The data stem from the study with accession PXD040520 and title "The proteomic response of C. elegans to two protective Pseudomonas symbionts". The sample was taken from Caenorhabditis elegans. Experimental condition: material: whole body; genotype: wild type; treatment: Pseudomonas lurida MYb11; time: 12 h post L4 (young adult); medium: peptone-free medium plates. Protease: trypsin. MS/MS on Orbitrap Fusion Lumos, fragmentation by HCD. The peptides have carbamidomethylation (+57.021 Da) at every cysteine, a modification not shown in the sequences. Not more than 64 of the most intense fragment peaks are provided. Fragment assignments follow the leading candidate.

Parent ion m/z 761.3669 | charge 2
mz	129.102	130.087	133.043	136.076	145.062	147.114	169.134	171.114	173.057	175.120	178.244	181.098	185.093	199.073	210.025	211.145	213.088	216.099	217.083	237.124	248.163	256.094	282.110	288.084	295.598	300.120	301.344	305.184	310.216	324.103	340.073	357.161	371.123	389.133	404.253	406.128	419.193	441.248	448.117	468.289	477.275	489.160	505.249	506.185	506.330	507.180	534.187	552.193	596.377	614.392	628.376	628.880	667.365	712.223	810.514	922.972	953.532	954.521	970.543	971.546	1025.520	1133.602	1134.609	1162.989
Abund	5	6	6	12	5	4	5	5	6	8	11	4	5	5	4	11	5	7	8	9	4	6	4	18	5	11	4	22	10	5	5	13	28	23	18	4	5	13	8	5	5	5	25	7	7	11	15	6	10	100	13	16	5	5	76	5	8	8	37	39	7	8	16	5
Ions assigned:
| m/z | ion |
|---|---|
| 129.102 | y_1-H2O |
| 130.087 | y_1-NH3 |
| 133.043 | Imm-C(cam) |
| 136.076 | Imm-Y |
| 145.062 | a_2 |
| 147.114 | y_1 |
| 173.057 | b_2 |
| 199.073 | internal DT-H2O |
| 211.145 | internal PL |
| 217.083 | internal DT |
| 248.163 | y_2 |
| 288.084 | b_3 |
| 305.184 | y_3 |
| 310.216 | internal VPL |
| 324.103 | internal YC |
| 357.161 | internal CPV |
| 371.123 | b_4-H2O |
| 389.133 | b_4 |
| 404.253 | y_4 |
| 534.187 | b_5-H2O |
| 552.193 | b_5 |
| 596.377 | y_6-H2O |
| 614.392 | y_6 |
| 712.223 | b_6 |
| 810.514 | y_8 |
| 970.543 | y_9 |
| 971.546 | y_9+i |
| 1133.602 | y_10 |
Suggested sequence: DGDTYCPVPLVGTK [99%]
Modified residues: only the fixed ones
Chemical formula: C66H104N16O23S
Calculated monoisotopic mass: 1520.7181 Da
Error: +0.8 ppm
Matched intensity: 65%
Bond coverage: 10 of 13
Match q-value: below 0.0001
Source protein: Protein SUP-1 (sup-1, Q9XWU2)
Species: Caenorhabditis elegans
Measured neutral mass: 1520.719 Da
Stretches of unproven order: D1-G2, P7-V8, P9-L10